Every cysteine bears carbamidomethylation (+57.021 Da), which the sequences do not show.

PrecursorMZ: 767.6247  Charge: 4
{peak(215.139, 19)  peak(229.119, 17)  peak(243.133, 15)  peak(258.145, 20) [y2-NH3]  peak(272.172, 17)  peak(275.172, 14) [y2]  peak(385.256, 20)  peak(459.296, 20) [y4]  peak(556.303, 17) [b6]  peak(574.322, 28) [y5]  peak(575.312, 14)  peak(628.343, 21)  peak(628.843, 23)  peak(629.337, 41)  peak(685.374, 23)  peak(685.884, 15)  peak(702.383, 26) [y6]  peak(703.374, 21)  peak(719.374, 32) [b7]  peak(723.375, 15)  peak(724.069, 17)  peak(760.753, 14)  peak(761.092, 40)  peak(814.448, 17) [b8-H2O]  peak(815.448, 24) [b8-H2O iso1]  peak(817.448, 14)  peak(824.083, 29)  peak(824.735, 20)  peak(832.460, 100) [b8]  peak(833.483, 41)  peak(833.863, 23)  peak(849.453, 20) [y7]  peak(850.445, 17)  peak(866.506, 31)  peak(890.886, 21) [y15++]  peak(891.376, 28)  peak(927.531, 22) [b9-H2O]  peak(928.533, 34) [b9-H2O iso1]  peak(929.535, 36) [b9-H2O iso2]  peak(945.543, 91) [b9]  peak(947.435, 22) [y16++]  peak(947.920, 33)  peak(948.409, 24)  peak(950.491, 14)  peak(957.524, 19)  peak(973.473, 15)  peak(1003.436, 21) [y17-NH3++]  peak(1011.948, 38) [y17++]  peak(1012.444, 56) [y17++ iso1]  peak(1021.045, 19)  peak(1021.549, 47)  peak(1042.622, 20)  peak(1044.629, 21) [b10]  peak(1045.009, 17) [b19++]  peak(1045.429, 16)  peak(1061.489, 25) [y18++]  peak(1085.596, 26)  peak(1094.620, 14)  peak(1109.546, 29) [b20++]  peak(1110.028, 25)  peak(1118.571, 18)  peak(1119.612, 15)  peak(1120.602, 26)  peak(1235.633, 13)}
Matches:
1. AAGLKDYLLVELDERDDGDEFQDALQK picked at isotope +1 - 0.65
2. AAGLKDYLLVELDERDDGDEFQ[+0.9840]DALQK - 0.20
Precursor neutral mass: 3066.470 Da (M+1 peak)

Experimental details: Sampled organism(s): Pocillopora acuta. The sample: material: whole larvae (pool of 10); time: stage 4 settler. Digestion: trypsin. Instrument = Q Exactive HF; fragmentation = HCD.